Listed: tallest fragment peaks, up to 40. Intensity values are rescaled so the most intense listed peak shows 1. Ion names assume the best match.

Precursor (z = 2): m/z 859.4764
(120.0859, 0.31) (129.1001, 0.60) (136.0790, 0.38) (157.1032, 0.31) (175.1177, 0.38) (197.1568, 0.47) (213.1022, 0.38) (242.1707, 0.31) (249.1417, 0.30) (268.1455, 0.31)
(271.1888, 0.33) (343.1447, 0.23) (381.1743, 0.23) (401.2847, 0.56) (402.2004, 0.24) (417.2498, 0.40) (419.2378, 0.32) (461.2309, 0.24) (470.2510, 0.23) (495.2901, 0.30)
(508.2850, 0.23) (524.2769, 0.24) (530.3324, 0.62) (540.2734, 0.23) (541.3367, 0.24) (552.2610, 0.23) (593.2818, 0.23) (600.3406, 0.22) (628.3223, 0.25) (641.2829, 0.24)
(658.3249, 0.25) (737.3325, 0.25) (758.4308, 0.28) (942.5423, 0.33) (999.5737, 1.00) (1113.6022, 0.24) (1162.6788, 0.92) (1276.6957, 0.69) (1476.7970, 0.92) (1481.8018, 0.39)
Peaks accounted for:
- y(1), 175.1177
- y(3), 401.2847
- y(4), 530.3324
- y(6), 758.4308
- y(8), 942.5423
- y(9), 999.5737
- y(11), 1276.6957
- y(13), 1476.7970
- y(5)-NH3, 628.3223
Ranked matches:
1. KLAENYGALLDEIIR (confidence 0.99)
Modifications: none; Elemental formula: C77H128N20O24; Error: -1.6 ppm; Bond coverage: 8 of 14; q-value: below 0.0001; Protein: Large ribosomal subunit protein uL1 (rplA, Q9LAK5); Protein positions: 184-198; Protein's organism: Corynebacterium glutamicum; Precursor neutral mass: 1716.938 Da

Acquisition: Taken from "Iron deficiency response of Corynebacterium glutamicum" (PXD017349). Taxonomy: Corynebacterium glutamicum ATCC 13032. The study examines how the soil bacterium Corynebacterium glutamicum adjusts its proteome to iron limitation during growth in glucose minimal medium. Wild-type cells were grown with regular (36 µM) or low (1 µM) iron in biological triplicates, with technical replicates, and harvested in late exponential phase. They were analysed by shotgun nanoLC-MS/MS and SWATH-MS quantification. Conditions of this sample: strain: ATCC 13032; genotype: wild type; material: cells; medium: glucose minimal medium; time: late exponential phase; treatment: regular iron; dose: 36 µM iron. Proteins were digested with trypsin. The measurements were made on TripleTOF 6600.